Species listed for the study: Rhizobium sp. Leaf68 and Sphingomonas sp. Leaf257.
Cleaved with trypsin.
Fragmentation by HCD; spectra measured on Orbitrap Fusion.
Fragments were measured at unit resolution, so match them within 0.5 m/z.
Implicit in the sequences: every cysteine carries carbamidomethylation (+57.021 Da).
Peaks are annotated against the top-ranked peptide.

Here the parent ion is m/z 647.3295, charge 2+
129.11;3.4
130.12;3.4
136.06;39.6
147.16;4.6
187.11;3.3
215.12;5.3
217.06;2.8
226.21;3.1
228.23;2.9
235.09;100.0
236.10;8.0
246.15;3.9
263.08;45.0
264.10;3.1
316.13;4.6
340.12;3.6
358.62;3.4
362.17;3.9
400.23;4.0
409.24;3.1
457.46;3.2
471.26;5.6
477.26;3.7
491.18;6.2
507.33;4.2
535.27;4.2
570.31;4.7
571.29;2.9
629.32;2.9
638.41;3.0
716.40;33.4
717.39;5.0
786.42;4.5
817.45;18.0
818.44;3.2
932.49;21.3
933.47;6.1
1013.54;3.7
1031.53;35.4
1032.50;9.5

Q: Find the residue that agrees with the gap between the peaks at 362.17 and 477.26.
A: gap=115.09; residue=aspartate (D); residue mass=115.03

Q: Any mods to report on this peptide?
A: Negative.

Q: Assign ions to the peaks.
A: 147.16 y1 +K, 246.15 y2 +V, 491.18 y4 +NM, 716.40 y6 +PQ, 817.45 y7 +T, 409.24 y7++, 932.49 y8 +D, 1031.53 y9 +V, 263.08 b2 +YV, 362.17 b3 +V, 477.26 b4 +D, 129.11 y1-H2O, 228.23 y2-H2O, 1013.54 y9-H2O, 786.42 b7-NH3, 235.09 a2, 638.41 parent-H2O++, 717.39 y6 isotope, 818.44 y7 isotope, 933.47 y8 isotope, 1032.50 y9 isotope

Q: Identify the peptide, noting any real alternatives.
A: YVVDTPQNMVK
Reliability: firm

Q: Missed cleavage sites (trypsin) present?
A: None were missed.

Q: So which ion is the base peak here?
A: The ion a2 accounts for m/z 235.09: the first 2 residues (YV), charge 1+, minus CO.

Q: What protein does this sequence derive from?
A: TonB-dependent receptor (NS319_14285, A0A147HU16, Sphingomonas sanguinis), residues 688 to 698 (not unique: other genes encoding it, 4).

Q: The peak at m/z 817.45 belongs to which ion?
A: The signal at m/z 817.45 is annotated y7: the last 7 residues (TPQNMVK), charge 1+.